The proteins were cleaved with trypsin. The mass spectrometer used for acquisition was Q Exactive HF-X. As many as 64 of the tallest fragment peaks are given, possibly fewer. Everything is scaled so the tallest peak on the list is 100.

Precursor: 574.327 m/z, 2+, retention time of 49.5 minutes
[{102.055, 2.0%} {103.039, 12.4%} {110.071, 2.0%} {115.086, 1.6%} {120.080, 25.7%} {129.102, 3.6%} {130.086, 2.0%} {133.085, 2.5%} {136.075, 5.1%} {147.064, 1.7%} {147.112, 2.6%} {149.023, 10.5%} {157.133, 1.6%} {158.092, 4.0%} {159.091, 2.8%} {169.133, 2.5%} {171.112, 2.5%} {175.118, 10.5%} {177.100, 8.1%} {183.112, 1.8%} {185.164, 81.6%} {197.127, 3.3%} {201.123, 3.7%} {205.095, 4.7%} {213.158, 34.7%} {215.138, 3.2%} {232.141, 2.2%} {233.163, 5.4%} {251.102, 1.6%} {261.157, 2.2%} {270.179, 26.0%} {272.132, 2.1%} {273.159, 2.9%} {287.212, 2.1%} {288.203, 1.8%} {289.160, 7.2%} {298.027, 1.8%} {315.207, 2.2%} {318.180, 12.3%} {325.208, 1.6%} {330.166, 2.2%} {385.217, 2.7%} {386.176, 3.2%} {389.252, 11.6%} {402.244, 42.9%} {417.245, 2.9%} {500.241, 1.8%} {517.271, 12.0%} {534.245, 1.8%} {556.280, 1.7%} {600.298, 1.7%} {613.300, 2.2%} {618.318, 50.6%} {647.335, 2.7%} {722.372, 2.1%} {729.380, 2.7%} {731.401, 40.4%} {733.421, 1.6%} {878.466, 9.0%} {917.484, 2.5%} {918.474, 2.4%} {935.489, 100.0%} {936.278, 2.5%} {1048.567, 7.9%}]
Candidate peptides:
1. VLGFITDLGGR (0.99)
Mods: none; Calculated monoisotopic mass: 1146.6397 Da; Bonds covered: 10 of 10; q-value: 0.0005; Order not fixed by the main ion series: none
Peak assignments: immonium F at 120.080, y1-NH3 at 158.092, LG internal at 171.112, y1 at 175.118, GF-CO internal at 177.100, a2 at 185.164, IT-H2O internal at 197.127, GF internal at 205.095, b2 at 213.158, IT internal at 215.138, y2 at 232.141, FI-CO internal at 233.163, FI internal at 261.157, b3 at 270.179, y3-NH3 at 272.132, y3 at 289.160, LGF internal at 318.180, ITD internal at 330.166, y4-NH3 at 385.217, a4 at 389.252, y4 at 402.244, b4 at 417.245, y5-NH3 at 500.241, y5 at 517.271, y6 at 618.318, y7 at 731.401, y8 at 878.466, y9-H2O at 917.484, y9 at 935.489, y10 at 1048.567